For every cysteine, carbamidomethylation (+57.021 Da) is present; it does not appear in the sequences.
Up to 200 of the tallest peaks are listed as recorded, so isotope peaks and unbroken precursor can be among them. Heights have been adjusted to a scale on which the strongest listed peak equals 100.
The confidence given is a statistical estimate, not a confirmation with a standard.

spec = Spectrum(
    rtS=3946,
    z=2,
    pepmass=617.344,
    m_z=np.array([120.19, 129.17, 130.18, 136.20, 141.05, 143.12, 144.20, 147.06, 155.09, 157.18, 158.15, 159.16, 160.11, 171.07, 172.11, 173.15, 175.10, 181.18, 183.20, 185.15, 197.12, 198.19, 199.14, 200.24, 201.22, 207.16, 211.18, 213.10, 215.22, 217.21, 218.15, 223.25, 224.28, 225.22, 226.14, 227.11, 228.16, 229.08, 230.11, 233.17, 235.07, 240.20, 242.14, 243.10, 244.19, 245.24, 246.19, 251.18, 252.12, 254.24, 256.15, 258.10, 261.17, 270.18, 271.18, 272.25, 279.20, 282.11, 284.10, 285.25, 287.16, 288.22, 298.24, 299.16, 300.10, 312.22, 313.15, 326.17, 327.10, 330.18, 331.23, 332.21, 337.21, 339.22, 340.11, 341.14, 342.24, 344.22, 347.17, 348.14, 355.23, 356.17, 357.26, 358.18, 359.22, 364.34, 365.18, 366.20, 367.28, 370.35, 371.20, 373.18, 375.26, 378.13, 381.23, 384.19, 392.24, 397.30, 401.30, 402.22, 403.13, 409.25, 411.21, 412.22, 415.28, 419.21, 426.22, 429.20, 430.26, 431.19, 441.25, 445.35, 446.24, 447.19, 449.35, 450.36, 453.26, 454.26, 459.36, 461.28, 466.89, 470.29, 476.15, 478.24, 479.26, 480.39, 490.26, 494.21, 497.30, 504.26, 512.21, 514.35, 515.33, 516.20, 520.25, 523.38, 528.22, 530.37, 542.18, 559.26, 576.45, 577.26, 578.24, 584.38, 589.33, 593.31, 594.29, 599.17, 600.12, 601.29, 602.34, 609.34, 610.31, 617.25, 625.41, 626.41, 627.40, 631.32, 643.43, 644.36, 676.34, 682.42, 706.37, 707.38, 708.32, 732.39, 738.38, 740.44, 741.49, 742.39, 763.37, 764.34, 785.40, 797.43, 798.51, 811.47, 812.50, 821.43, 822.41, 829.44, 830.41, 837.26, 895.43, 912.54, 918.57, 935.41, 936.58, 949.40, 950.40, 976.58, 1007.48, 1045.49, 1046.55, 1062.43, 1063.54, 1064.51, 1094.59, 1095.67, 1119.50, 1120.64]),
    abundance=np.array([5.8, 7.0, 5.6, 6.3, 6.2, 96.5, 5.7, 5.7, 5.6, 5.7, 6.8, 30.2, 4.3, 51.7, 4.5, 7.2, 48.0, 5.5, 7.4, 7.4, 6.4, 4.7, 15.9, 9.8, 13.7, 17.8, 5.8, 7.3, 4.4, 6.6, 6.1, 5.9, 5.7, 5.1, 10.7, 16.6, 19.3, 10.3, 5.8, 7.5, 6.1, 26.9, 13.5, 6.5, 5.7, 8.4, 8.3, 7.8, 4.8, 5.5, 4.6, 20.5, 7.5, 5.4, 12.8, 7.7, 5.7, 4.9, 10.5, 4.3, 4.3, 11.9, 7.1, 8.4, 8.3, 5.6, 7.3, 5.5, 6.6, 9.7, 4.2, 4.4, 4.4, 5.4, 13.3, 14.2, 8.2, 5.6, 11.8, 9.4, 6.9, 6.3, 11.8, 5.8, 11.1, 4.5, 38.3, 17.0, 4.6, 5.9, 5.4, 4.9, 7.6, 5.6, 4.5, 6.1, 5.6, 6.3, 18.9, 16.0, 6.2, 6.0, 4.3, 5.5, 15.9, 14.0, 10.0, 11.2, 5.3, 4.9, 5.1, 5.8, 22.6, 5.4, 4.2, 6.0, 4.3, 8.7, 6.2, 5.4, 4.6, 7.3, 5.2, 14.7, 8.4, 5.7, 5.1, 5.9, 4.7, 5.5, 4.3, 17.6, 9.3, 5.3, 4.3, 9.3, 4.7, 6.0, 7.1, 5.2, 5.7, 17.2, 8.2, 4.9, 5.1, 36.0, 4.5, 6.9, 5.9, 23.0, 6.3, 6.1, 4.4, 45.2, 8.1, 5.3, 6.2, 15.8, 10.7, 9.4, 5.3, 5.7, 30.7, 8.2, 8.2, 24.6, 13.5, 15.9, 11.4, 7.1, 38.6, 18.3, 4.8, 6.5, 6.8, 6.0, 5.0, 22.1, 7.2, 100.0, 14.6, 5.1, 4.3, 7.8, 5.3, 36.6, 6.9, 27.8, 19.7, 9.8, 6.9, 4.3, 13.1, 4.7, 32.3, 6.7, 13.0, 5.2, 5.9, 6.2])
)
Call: GISFPTTELLR
Estimated confidence: 0.99
Modified residues: none; Elemental formula: C56H92N14O17; Source protein: Threonine--tRNA ligase, mitochondrial (TARS2, Q9BW92); Residues: 278-288; Organism: Homo sapiens; Neutral mass: 1232.673 Da; Specificity: one end was not made by the enzyme
Peak labels:
175.10  y1+ +R
288.22  y2+ +L
401.30  y3+ +L
530.37  y4+ +E
631.32  y5+ +T
732.39  y6+ +T
829.44  y7+ +P
415.28  y7++
976.58  y8+ +F
1063.54  y9+ +S
171.07  b2+ +GI
258.10  b3+ +S
270.18  y2-H2O+
271.18  y2-NH3+
384.19  y3-NH3+
811.47  y7-H2O+
1045.49  y9-H2O+
1046.55  y9-NH3+
240.20  b3-H2O+
143.12  a2+
830.41  y7+ 13C
1064.51  y9+ 13C

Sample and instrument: Species: Homo sapiens. Protease: trypsin. Mass spectrometer Q Exactive HF, fragmentation HCD. Fragment tolerance: 0.5 m/z.